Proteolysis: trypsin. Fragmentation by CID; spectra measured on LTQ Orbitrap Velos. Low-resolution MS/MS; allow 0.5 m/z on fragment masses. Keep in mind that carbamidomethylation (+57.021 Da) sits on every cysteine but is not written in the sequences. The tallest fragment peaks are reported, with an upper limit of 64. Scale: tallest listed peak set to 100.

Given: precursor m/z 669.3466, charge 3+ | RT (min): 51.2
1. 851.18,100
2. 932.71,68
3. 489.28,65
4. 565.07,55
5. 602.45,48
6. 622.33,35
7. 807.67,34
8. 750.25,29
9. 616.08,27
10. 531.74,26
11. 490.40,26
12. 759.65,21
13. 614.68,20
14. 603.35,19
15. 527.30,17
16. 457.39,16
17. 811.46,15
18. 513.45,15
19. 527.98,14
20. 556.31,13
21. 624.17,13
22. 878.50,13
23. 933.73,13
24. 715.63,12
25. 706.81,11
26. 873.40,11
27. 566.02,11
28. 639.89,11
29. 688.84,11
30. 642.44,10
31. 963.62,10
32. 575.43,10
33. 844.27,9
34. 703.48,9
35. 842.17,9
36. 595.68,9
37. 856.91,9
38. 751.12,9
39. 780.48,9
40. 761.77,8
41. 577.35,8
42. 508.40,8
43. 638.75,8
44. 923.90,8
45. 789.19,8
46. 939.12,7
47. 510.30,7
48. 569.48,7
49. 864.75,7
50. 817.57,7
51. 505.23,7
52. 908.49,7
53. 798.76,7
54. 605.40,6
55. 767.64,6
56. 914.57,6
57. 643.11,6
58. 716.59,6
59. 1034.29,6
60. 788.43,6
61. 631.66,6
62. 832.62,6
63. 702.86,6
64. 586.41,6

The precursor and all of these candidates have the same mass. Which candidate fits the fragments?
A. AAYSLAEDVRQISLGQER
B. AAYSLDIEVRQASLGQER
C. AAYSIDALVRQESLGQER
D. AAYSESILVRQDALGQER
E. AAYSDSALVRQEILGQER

Selected: E, AAYSDSALVRQEILGQER. Count of matched b and y ions: 11 for A, 9 for B, 8 for C, 10 for D and 17 for E.

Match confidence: 99%
Fragment matches: 851.18 -> y15²⁺, 932.71 -> y16²⁺, 489.28 -> y4, 565.07 -> y9²⁺, 602.45 -> y5, 622.33 -> y16³⁺, 807.67 -> y14²⁺, 750.25 -> y13²⁺, 490.40 -> y4 isotope, 759.65 -> b14²⁺, 614.68 -> y10²⁺, 603.35 -> y5 isotope, 878.50 -> b9, 715.63 -> y6, 706.81 -> y12²⁺, 577.35 -> b6-H2O, 508.40 -> b5, 716.59 -> y6 isotope, 702.86 -> b13²⁺